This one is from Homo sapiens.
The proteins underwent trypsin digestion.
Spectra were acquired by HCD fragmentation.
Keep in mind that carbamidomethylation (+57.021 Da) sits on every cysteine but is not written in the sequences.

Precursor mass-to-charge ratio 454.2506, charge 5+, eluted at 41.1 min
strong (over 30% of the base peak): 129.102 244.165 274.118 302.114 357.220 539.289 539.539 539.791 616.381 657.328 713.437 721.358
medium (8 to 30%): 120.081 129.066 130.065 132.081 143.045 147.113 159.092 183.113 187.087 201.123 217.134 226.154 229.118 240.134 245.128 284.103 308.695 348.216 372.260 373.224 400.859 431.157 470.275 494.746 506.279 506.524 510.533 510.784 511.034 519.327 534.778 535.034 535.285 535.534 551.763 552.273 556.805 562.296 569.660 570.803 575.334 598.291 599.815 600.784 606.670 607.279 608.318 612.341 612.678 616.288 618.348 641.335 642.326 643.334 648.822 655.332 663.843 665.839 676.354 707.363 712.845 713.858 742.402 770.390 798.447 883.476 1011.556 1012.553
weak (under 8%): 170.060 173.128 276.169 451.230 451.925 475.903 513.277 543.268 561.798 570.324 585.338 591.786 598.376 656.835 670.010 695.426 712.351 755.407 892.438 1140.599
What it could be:
1. IDWEKLENREIQPPFKPK - 99%
Elemental formula: C105H163N27O29
Calculated mass: 2266.2110 Da
Matched intensity: 37%
Backbone bonds with an ion: 12 of 17
Protein match: Protein kinase C alpha type (PRKCA, P17252)
Protein positions: 600-617
Species: Homo sapiens
Stretches of unproven order: I1-D2, L6-E7, N8-E10, I11-Q12
Ion assignments: 120.08 -> imm F, 129.10 -> y1-H2O, 147.11 -> y1, 159.09 -> imm W, 201.12 -> a2, 226.15 -> y2-H2O, 229.12 -> b2, 244.17 -> y2, 308.70 -> y5++, 357.22 -> y6++, 372.26 -> y3, 373.22 -> int. PFK, 431.16 -> int. DWE, 451.93 -> y11+++, 470.28 -> int. PPFK, 513.28 -> int. LENR, 519.33 -> y4, 575.33 -> y14+++, 616.38 -> y5, 618.35 -> y15+++, 657.33 -> b10++, 713.44 -> y6, 798.45 -> y13++